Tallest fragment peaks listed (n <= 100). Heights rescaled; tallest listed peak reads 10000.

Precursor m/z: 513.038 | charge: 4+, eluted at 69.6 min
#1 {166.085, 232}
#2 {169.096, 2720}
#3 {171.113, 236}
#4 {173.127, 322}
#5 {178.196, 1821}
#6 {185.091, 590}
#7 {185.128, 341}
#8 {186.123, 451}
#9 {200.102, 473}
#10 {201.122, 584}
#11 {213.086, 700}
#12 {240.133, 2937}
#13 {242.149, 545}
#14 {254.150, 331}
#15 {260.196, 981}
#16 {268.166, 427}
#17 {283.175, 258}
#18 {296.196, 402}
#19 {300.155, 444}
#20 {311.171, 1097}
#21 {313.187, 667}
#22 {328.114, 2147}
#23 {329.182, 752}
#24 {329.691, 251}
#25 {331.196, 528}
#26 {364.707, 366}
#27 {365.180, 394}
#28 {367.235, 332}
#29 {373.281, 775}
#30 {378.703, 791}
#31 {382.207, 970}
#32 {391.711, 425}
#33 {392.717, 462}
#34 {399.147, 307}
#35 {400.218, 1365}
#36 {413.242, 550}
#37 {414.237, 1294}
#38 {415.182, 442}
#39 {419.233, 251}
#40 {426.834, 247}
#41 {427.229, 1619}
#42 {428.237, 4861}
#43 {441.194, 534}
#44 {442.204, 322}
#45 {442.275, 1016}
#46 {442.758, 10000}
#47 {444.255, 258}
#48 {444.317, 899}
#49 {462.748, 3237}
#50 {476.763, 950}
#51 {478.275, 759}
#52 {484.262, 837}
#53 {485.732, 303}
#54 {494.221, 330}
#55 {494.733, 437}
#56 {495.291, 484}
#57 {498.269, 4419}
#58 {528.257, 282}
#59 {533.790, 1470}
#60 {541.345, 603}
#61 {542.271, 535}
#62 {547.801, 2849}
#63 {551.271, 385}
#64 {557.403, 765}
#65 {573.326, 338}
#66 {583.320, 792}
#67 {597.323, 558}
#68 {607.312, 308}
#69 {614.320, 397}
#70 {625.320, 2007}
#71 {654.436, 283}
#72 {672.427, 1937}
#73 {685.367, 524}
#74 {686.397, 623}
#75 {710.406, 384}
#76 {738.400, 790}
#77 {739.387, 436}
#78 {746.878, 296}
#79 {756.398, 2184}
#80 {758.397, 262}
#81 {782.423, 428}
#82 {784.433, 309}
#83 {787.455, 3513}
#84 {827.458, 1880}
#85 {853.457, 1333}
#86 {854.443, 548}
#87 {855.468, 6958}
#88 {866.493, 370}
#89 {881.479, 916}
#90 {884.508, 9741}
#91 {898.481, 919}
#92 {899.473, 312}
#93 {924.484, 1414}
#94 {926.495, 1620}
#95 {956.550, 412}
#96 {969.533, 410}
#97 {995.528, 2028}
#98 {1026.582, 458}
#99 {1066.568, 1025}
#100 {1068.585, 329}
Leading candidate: KREEAAAVPAAAPDDLALLK
Conf.: 0.99
PTMs: none; Molecular formula: C90H153N25O29; Intensity explained: 59%; Protein: Protein LYRIC (MTDH, Q86UE4); Taxon: Homo sapiens; Measured neutral mass: 2048.123 Da; Residues the ladder does not order: K1-A5, L19-K20
Annotated peaks: 260.196: y2 | 373.281: y3 | 444.317: y4 | 557.403: y5 | 672.427: y6 | 787.455: y7 | 884.508: y8 | 442.758: y8(2+) | 478.275: y9(2+) | 1026.582: y10 | 614.320: b5 | 685.367: b6 | 756.398: b7 | 378.703: b7(2+) | 855.468: b8 | 428.237: b8(2+) | 476.763: b9(2+) | 547.801: b11(2+) | 583.320: b12(2+) | 746.878: b15(2+) | 597.323: b18(3+) | 866.493: y8-H2O | 419.233: b8-H2O(2+) | 169.096: int. PA | 171.113: int. AV | 185.091: int. PD-CO | 185.128: int. LA | 213.086: int. PD | 240.133: int. PAA | 242.149: int. AAV | 268.166: int. AVP | 300.155: int. DLA | 311.171: int. PAAA | 313.187: int. AAAV | 328.114: int. PDD | 399.147: int. APDD | 413.242: int. DLAL | 415.182: int. DDLA | 625.320: int. PDDLAL

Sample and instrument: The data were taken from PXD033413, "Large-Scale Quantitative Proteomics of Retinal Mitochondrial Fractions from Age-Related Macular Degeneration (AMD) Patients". Source species: Homo sapiens. Conditions of this sample: material: retinal pigment epithelium, organelle-enriched fraction; clinical group: early AMD (Minnesota Grading System stage 2). Digestion was done with trypsin. These spectra were measured on Orbitrap Fusion Lumos.